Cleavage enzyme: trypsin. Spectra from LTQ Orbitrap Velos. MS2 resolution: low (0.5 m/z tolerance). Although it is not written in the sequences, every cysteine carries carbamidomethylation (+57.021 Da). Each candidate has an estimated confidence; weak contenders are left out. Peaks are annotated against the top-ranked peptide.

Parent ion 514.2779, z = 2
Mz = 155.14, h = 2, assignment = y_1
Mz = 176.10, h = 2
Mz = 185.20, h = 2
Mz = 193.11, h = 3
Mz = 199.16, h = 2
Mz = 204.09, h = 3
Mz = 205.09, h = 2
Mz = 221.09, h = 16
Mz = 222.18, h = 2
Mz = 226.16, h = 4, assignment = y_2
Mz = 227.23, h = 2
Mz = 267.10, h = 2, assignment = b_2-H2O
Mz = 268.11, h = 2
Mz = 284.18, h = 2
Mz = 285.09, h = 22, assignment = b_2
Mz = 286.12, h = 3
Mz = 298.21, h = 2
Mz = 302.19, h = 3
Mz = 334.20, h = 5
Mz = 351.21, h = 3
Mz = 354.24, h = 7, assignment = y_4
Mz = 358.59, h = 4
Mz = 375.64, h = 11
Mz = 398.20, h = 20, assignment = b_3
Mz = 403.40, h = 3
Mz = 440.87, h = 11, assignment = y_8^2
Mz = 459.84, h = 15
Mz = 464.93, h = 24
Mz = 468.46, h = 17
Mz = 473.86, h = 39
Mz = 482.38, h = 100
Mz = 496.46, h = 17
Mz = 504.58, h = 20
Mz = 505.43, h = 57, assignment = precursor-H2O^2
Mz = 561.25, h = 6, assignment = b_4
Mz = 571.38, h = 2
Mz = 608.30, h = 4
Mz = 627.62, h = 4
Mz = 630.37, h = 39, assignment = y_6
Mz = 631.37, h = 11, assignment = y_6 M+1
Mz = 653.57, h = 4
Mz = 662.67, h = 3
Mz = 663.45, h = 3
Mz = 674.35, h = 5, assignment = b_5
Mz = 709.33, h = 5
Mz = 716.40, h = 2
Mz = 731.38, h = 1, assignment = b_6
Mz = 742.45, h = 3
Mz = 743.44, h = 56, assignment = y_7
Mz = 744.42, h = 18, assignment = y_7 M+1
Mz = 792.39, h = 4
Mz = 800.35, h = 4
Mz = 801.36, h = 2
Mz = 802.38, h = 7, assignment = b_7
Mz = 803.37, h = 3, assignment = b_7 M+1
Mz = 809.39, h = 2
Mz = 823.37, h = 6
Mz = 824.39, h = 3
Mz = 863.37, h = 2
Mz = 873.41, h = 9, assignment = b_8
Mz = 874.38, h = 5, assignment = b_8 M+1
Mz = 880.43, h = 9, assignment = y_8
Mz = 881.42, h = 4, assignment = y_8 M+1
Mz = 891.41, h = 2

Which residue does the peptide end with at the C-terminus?
The residue is lysine (K).

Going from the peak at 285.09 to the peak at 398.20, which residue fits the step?
The residue matching the gap of 113.11 is leucine or isoleucine (L/I), residue mass 113.08.

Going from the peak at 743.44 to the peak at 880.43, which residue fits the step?
A gap of 136.99 fits histidine (H), residue mass 137.06.

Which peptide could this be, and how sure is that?
M(+15.99)HLYLGAAK(+8.01) [near certain]

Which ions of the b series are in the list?
b2, b3, b4, b5, b6, b7 and b8.

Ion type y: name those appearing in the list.
y1, y2, y4, y6, y7 and y8.